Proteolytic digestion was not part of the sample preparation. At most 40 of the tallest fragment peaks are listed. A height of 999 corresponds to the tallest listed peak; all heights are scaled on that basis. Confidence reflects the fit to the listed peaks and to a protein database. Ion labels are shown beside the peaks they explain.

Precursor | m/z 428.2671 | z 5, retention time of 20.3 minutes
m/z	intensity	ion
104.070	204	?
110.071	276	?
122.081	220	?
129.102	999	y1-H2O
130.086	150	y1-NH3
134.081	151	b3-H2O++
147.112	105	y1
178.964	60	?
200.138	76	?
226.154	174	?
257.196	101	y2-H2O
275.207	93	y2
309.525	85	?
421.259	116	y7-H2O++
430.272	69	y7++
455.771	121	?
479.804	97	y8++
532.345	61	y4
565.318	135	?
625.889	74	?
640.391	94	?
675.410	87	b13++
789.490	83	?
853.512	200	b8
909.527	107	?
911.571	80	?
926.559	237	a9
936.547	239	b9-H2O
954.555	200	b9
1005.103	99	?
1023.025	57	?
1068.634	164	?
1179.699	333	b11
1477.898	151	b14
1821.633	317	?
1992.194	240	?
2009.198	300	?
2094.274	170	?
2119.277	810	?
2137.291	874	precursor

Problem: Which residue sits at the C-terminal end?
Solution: It is lysine (K).

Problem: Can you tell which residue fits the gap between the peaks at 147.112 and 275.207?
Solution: The gap comes to 128.095. The residue that fits is lysine (K), residue mass 128.095.

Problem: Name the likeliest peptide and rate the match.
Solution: RAGKVRGQTPKVAKQEKKK, almost certain